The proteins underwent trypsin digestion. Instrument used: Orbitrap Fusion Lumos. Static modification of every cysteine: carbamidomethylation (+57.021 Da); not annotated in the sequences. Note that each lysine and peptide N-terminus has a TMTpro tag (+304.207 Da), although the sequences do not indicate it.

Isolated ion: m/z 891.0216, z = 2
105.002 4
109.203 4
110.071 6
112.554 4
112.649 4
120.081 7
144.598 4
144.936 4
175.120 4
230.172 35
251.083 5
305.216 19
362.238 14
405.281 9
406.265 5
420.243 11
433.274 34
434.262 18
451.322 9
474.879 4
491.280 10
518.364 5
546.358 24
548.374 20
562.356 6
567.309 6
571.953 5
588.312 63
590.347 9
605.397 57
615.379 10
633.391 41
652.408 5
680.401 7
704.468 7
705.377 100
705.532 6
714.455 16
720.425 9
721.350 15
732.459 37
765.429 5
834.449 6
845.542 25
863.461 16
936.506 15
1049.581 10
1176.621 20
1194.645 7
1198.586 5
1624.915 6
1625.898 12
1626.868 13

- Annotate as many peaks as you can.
  451.32 is y1 +K, 548.37 is y2 +P, 605.40 is y3 +G, 720.43 is y4 +D, 936.51 is y6 +SE, 1049.58 is y7 +I, 362.24 is b1 +G, 433.27 is b2 +A, 546.36 is b3 +L, 633.39 is b4 +S, 732.46 is b5 +V, 845.54 is b6 +I, 615.38 is b4-H2O, 714.46 is b5-H2O, 405.28 is a2, 518.36 is a3, 704.47 is a5, 305.22 is whole tag

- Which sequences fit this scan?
  1. GALSVISEDGPK | very strong